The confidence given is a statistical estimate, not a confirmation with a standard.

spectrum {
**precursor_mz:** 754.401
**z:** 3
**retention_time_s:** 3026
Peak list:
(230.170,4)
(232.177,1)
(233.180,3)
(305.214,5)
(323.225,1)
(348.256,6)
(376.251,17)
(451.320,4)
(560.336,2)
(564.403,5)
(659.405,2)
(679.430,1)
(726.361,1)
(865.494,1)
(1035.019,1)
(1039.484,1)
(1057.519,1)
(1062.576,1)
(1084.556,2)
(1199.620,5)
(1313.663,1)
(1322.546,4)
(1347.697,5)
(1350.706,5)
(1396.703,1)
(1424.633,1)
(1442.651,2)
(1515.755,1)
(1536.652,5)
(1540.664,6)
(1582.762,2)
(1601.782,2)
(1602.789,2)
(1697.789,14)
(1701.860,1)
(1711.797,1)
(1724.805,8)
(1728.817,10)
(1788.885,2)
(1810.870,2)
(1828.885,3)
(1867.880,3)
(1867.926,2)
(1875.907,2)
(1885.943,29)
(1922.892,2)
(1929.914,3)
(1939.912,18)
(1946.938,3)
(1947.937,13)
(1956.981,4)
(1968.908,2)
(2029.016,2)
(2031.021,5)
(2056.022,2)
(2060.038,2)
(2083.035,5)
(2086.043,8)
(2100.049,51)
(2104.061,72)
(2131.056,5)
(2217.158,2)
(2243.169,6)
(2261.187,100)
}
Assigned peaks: y(1) = 451.320 | y(2) = 564.403 | y(3) = 679.430 | y(8) = 1199.620 | y(9) = 1313.663 | y(11) = 1515.755 | y(12) = 1602.789 | y(13) = 1701.860 | y(14) = 1788.885 | y(15) = 1885.943 | b(1) = 376.251 | b(3) = 560.336 | b(4) = 659.405 | b(8) = 1062.576 | b(13) = 1582.762 | b(14) = 1697.789 | b(15) = 1810.870 | y(7)-H2O = 1084.556 | y(10)-H2O = 1396.703 | y(15)-H2O = 1867.926 | a(1) = 348.256 | precursor = 2261.187 | whole tag = 305.214
Suggested sequence: [+304.2071]-APSVSTTNPSQGEDLK[+304.2071] + a sodium ion in place of a proton (+21.982 Da) (site open)
Estimated confidence: fairly high
Source protein: Neural cell adhesion molecule 1 (Ncam1, A0A8I6ACD2)
Taxon: Rattus norvegicus
Precursor neutral mass: 2260.181 Da

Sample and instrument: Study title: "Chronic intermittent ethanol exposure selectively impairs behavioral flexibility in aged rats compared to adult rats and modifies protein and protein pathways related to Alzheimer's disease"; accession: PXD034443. The analysed material came from Rattus norvegicus. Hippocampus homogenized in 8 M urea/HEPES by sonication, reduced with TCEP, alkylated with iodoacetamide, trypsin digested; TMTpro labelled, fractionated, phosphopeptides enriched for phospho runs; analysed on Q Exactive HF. Recorded for this sample: material: hippocampus; time: aged (70 weeks old at start); tmt mix: ethanol gavage and water gavage rats; fraction: 21. For digestion, trypsin was used. MS used: Q Exactive HF.